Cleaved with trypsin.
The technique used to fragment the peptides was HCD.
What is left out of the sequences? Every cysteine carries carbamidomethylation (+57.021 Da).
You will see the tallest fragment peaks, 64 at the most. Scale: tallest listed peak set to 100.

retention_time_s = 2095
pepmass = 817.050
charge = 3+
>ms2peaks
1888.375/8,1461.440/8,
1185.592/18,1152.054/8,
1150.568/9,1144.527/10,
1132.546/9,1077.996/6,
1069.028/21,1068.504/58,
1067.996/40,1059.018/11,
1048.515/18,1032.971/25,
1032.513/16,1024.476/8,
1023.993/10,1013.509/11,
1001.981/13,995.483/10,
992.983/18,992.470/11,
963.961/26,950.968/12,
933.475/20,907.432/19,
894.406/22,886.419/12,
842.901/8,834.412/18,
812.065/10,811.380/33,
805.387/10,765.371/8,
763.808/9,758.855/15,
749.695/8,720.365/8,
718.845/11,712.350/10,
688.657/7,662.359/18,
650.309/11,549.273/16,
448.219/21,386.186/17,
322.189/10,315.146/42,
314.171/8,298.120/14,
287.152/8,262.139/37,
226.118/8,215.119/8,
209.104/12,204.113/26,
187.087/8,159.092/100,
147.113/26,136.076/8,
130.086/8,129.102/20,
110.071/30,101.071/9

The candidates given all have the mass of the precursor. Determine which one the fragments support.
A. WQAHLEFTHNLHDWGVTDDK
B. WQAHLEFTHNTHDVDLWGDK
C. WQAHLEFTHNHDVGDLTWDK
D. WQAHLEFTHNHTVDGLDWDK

C, that is, WQAHLEFTHNHDVGDLTWDK. b and y ion matches: 10 for A, 10 for B, 17 for C and 12 for D.

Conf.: 99%
Assignments: 147.113 = y1 +K | 262.139 = y2 +D | 448.219 = y3 +W | 549.273 = y4 +T | 662.359 = y5 +L | 834.412 = y7 +GD | 933.475 = y8 +V | 1048.515 = y9 +D | 650.309 = y11(2+) +NH | 718.845 = y12(2+) +H | 842.901 = y14(2+) +FT | 907.432 = y15(2+) +E | 963.961 = y16(2+) +L | 1067.996 = y18(2+) +AH | 315.146 = b2 +WQ | 386.186 = b3 +A | 765.371 = b6 +HLE | 1013.509 = b8 +FT | 1150.568 = b9 +H | 758.855 = b12(2+) +NHD | 894.406 = b15(2+) +VGD | 129.102 = y1-H2O | 130.086 = y1-NH3 | 1023.993 = y17-NH3(2+) | 1059.018 = y18-H2O(2+) | 298.120 = b2-NH3 | 995.483 = b8-H2O | 1132.546 = b9-H2O | 992.470 = b17-H2O(2+) | 287.152 = a2 | 811.380 = precursor-NH3(3+) | 209.104 = AH internal | 322.189 = AHL internal | 101.071 = Q immonium | 110.071 = H immonium | 159.092 = W immonium | 1068.504 = y18(2+) M+1